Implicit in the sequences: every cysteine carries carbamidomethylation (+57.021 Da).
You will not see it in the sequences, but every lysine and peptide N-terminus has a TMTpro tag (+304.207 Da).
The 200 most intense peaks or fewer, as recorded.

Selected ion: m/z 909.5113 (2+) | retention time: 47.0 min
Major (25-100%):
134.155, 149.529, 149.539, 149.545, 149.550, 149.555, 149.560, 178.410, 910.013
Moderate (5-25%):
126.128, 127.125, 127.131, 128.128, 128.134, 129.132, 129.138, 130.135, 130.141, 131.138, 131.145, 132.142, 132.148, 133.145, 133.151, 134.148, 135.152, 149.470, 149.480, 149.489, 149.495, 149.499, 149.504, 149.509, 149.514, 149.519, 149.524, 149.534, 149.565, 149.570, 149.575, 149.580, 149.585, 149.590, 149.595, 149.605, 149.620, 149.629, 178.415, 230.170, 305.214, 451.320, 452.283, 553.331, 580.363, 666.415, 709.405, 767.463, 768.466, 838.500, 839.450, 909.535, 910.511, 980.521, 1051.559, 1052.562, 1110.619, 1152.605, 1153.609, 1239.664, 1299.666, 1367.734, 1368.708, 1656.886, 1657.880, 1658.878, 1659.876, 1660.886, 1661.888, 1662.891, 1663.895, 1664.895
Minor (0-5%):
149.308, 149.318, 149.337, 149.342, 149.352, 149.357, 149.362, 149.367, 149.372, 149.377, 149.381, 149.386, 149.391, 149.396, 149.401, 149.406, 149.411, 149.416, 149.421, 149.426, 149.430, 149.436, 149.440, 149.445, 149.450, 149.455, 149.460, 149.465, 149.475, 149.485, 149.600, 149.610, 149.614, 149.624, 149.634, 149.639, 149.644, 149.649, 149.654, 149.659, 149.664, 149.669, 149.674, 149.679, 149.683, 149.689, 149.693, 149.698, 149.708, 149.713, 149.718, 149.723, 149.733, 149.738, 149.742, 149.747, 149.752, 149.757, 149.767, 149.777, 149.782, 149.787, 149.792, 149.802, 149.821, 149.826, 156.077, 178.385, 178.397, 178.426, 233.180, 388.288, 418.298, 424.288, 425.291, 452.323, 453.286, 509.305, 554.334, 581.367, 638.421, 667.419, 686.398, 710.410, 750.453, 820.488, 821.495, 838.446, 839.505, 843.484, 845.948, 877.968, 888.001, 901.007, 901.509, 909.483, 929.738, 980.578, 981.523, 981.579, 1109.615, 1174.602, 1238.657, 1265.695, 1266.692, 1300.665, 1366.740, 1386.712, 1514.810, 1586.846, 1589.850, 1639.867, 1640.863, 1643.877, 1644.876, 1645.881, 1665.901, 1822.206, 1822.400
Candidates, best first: {"FTLTAAAEEEK": 0.90}
Mods: only the fixed ones; Theoretical neutral mass: 1817.0068 Da; Precursor error: +0.7 ppm; Source protein: A-kinase anchor protein 12 (AKAP12, Q02952); Protein positions: 1419-1429; Termini: one end was not made by the enzyme; Order taken from the database: none
Peak labels: 126.128 tag reporter, 127.125 tag reporter, 127.131 tag reporter, 128.128 tag reporter, 128.134 tag reporter, 129.132 tag reporter, 129.138 tag reporter, 130.135 tag reporter, 130.141 tag reporter, 131.138 tag reporter, 131.145 tag reporter, 132.142 tag reporter, 132.148 tag reporter, 133.145 tag reporter, 133.151 tag reporter, 134.148 tag reporter, 134.155 tag reporter, 135.152 tag reporter, 305.214 whole tag, 424.288 a1, 425.291 a1 isotope, 451.320 y1, 452.283 b1, 452.323 y1 isotope, 453.286 b1 isotope, 553.331 b2, 554.334 b2 isotope, 580.363 y2, 581.367 y2 isotope, 638.421 a3, 666.415 b3, 667.419 b3 isotope, 709.405 y3, 710.410 y3 isotope, 767.463 b4, 768.466 b4 isotope, 820.488 b5-H2O, 821.495 b5-H2O isotope, 838.446 y4, 838.500 b5, 839.450 y4 isotope, 839.505 b5 isotope, 980.521 y6, 980.578 b7, 981.523 y6 isotope, 1051.559 y7, 1052.562 y7 isotope, 1109.615 b8, 1110.619 b8 isotope, 1152.605 y8, 1238.657 b9, 1265.695 y9, 1366.740 y10

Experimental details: Sample: Homo sapiens. Recorded for this sample: strain: HCT116; material: cell lysate; extract: soluble fraction after 48-58 °C heat gradient; multiplexed treatments: water control, O-acetyl-ADP-ribose, ADP-ribose, nicotinamide, NAD, AMP (1 mM each). Peptides were generated by digestion with trypsin. These are HCD spectra acquired on Orbitrap Fusion Lumos.